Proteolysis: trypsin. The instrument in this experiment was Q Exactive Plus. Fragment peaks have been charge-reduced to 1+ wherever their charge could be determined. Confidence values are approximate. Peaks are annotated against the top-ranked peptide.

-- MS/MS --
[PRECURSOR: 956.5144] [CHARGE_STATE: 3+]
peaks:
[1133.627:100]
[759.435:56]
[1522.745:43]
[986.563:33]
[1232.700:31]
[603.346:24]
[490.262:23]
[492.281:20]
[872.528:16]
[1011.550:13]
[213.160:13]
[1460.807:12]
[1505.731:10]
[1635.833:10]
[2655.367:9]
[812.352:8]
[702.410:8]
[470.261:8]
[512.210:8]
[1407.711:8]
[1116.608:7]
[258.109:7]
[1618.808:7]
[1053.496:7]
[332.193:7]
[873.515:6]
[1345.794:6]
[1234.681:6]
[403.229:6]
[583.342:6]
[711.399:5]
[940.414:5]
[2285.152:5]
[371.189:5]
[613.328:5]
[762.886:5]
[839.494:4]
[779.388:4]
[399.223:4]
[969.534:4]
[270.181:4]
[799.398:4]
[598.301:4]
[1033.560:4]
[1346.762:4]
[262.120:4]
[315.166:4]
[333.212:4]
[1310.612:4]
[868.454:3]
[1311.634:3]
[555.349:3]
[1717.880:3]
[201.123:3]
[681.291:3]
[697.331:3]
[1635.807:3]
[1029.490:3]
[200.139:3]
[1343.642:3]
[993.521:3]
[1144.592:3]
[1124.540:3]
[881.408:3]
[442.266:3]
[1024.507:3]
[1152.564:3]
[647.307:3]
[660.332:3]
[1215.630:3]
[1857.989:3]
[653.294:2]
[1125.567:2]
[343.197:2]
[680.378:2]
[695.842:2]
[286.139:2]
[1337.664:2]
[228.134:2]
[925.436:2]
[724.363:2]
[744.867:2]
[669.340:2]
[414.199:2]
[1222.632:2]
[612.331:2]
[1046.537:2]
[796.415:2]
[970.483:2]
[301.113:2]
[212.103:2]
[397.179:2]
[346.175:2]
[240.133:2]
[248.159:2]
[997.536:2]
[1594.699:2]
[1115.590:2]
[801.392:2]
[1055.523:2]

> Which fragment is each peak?
y3: 332.19
y4: 403.23
y5: 490.26
y6: 603.35
y7: 702.41
y8: 759.44
y9: 872.53
y10: 986.56
y11: 1133.63
y12: 1232.70
y13: 1345.79
y14: 1460.81
y25: 2655.37
b2: 213.16
b3: 270.18
b4: 399.22
b5: 470.26
b6: 583.34
b7: 711.40
b8: 839.49
b9: 1011.55
b11: 1222.63
b13: 1407.71
b14: 1522.75
b15: 1635.83
y2-H2O: 200.14
y2-NH3: 201.12
y3-NH3: 315.17
y7-NH3^2: 343.20
y10-NH3: 969.53
y11-NH3: 1116.61
b9-H2O: 993.52
b12-NH3^2: 660.33
b13-NH3^2: 695.84
b14-NH3: 1505.73
b15-NH3: 1618.81
b16-NH3: 1717.88
b19-NH3^2: 1046.54
a5: 442.27
a6: 555.35
PN internal: 212.10
NL internal: 228.13
GEA internal: 258.11
FN internal: 262.12
VGE internal: 286.14
NAD internal: 301.11
GEAL internal: 371.19
NADL internal: 414.20
PNNAD internal: 512.21

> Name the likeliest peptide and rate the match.
LVGEALQKD(+57.02)PNNADLVFNLGVLSANAK
Confidence: fairly confident, 85%
Not ruled out: LVGEALQK(+57.02)DPNNADLVFNLGVLSANAK, doubtful, 5%
Same sequence; the site is what is uncertain.